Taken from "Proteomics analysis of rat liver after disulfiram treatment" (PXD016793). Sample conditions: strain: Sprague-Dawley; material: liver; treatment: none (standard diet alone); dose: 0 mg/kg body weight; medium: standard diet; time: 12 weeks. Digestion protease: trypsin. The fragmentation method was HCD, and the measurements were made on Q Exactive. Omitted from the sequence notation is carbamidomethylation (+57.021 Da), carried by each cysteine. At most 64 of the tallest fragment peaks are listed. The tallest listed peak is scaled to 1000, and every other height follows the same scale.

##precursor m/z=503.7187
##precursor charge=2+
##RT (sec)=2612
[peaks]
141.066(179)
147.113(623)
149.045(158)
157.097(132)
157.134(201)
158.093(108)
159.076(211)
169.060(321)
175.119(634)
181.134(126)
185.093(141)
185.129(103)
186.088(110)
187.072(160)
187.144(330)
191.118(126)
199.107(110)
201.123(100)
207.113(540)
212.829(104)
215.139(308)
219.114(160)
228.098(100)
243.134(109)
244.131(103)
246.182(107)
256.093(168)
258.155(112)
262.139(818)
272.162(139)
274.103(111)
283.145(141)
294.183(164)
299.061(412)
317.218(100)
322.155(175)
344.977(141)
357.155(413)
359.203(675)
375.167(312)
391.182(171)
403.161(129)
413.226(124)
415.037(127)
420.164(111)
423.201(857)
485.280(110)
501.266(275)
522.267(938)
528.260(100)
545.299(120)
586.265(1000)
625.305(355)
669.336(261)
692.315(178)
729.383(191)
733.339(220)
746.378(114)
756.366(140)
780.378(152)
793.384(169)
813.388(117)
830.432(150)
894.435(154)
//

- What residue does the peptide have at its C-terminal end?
  Arginine, symbol R.

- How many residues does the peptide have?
  Length: 8 residues.

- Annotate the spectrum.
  {"175.119": "y1+ +R", "322.155": "y2+ +M[Oxidation]", "423.201": "y3+ +T", "586.265": "y4+ +Y", "733.339": "y5+ +F", "187.072": "b2+ +EG", "274.103": "b3+ +S", "158.093": "y1-NH3+", "258.155": "y2-CH4SO+", "359.203": "y3-CH4SO+", "522.267": "y4-CH4SO+", "669.336": "y5-CH4SO+", "756.366": "y6-CH4SO+", "813.388": "y7-CH4SO+", "169.060": "b2-H2O+", "256.093": "b3-H2O+", "403.161": "b4-H2O+", "159.076": "a2+"}

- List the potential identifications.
  EGSFYTM[Oxidation]R (0.99)

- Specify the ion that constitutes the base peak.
  Identity of m/z 586.265: y4+ - the last 4 residues (YTMR), charge 1+.

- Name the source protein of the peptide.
  UDP-glucuronosyltransferase 1A1 (Ugt1a1, Q64550), residues 72 to 79.

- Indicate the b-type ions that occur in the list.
  b2 and b3.

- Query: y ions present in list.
  y1, y2, y3, y4 and y5.